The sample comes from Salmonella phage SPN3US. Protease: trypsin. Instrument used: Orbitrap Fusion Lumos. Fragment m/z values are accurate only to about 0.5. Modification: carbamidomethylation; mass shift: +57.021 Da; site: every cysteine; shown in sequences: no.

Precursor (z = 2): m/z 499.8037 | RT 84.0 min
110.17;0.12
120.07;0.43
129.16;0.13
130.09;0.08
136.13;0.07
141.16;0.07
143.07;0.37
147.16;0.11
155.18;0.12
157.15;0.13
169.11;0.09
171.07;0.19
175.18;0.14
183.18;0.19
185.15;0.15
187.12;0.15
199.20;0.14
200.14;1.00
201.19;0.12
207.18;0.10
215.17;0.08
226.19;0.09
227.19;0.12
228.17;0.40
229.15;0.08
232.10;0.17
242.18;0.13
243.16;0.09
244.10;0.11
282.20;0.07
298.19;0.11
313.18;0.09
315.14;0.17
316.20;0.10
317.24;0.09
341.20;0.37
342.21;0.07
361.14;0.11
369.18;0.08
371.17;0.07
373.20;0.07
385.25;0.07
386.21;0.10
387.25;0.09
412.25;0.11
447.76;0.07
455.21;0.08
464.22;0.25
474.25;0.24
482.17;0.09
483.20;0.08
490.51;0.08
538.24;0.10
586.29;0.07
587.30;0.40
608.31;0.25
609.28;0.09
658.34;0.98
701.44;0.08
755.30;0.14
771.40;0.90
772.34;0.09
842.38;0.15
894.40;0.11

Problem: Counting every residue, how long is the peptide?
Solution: 9 residues in total.

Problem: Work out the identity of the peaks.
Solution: 175.18 (y1); 373.20 (y3); 587.30 (y5); 658.34 (y6); 771.40 (y7); 386.21 (y7^2); 228.17 (b2); 341.20 (b3); 412.25 (b4); 157.15 (y1-H2O); 608.31 (b6-H2O); 200.14 (a2); 313.18 (a3); 609.28 (b6-H2O isotope); 772.34 (y7 isotope)

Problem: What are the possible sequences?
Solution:
1) KVLAVDPTR, probability 0.95

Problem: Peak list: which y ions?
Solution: y1, y3, y5, y6 and y7.

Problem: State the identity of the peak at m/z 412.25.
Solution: It is b4 at m/z 412.25: the first 4 residues (KVLA), charge 1+.